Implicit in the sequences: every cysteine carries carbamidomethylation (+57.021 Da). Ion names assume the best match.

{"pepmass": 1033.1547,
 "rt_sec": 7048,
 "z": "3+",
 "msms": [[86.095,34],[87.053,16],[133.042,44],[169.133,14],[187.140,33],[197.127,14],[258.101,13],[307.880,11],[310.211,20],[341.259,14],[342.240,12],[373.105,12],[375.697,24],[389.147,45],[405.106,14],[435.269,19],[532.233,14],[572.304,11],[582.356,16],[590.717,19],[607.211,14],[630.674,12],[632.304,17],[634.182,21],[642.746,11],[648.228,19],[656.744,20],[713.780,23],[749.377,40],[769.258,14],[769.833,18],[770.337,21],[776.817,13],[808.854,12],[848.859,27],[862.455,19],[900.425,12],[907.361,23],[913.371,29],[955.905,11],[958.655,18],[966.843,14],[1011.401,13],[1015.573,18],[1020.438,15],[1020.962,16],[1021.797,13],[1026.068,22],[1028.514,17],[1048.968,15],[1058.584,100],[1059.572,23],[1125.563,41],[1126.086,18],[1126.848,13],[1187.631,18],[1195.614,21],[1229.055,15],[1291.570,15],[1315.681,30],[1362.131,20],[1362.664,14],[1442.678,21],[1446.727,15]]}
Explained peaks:
ion	m/z
y9	1058.584
int(MQE)	389.147
Imm-C(cam)	133.042
y19^2+	1125.563
y6	749.377
Imm-L/I	86.095
y11	1315.681
y23^2+	1362.131
int(PVL)	310.211
y3	435.269
y7	862.455
y10	1187.631
y12	1446.727
b2-H2O	197.127
int(CED)	405.106
Proposed peptide: TLCEDNDPMDVLIIMQEPVLPGCFLR with a sodium ion in place of a proton (+21.982 Da) (unlocalised) [40%]
Precursor neutral mass: 3096.442 Da

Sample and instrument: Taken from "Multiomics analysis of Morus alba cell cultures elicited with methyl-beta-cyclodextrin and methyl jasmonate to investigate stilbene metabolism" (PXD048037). Taxon: Morus alba. Sample conditions: material: suspension culture cells; extract: total protein, phenol extraction, tryptic digest; time: 24 h. Digestion was done with trypsin. Spectra from 6550 iFunnel Q-TOF LC/MS, fragmentation method CID.